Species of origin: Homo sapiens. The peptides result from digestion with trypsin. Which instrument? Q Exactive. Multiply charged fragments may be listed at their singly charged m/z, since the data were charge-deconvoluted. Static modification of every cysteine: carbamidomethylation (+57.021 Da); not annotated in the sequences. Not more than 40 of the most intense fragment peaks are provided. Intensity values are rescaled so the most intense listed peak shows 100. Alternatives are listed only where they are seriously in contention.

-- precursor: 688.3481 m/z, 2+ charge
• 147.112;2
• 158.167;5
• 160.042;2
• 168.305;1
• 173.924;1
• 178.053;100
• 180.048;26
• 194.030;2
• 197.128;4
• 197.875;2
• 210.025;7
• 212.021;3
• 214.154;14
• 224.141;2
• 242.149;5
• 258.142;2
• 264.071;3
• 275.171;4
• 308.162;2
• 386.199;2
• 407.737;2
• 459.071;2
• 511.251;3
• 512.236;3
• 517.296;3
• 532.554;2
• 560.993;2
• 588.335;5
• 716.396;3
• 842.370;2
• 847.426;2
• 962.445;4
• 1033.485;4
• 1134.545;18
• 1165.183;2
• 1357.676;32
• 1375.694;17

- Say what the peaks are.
  147.11: y(1)+ | 214.15: a(2)+ | 224.14: b(2)-H2O+ | 242.15: b(2)+ | 258.14: y(2)-NH3+ | 275.17: y(2)+ | 386.20: y(3)-H2O+ | 511.25: b(5)-H2O+ | 512.24: b(5)-NH3+ | 517.30: y(4)+ | 588.34: y(5)+ | 716.40: y(6)+ | 842.37: b(8)-NH3+ | 847.43: y(7)+ | 962.45: y(8)+ | 1033.49: y(9)+ | 1134.55: y(10)+

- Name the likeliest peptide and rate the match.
  1) QLTADMQALEQK 99%

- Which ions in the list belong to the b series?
  b2.